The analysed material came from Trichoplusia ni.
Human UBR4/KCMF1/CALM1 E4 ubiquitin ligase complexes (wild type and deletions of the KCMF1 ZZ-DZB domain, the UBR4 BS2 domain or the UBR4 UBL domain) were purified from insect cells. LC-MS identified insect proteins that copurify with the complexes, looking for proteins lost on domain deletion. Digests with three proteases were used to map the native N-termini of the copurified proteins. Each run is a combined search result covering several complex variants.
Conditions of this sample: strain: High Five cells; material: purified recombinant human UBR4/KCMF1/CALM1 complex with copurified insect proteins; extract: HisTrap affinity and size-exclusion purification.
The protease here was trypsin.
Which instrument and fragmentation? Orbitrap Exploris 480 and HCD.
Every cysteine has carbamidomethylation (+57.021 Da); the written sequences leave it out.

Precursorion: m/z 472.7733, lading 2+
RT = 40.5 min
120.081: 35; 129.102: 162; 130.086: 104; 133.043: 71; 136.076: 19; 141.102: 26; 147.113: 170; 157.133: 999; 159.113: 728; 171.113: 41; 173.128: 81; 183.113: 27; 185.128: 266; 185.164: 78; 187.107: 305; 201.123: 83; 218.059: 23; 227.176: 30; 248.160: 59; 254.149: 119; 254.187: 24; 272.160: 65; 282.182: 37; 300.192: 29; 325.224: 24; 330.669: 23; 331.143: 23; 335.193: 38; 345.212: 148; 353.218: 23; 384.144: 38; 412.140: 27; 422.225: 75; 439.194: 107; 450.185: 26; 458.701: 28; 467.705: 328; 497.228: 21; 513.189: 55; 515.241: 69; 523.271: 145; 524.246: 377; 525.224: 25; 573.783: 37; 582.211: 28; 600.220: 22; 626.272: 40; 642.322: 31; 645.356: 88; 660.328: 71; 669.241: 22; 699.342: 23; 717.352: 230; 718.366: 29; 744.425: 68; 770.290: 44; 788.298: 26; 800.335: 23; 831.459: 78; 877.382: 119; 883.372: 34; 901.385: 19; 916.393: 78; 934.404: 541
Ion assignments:
147.113: y1+
248.160: y2+
345.212: y3+
645.356: y6+
744.425: y7+
831.459: y8+
201.123: b2+
300.192: b3+
129.102: y1-H2O+
130.086: y1-NH3+
183.113: b2-H2O+
282.182: b3-H2O+
173.128: a2+
Candidate: LSVSNVPTK
ID confidence: 0.90
Alternative assignments: n/a
Elemental formula: C41H73N11O14
Calculated mass: 943.5338 Da
Share of listed intensity explained: 17%
Bond coverage: 6 of 8
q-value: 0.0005
From protein: Ribosomal L1 domain-containing protein CG13096 (LOC113492171, A0A7E5VAL6)
Residues: 34-42
Species: Trichoplusia ni
Order not shown by the fragments: S4-V6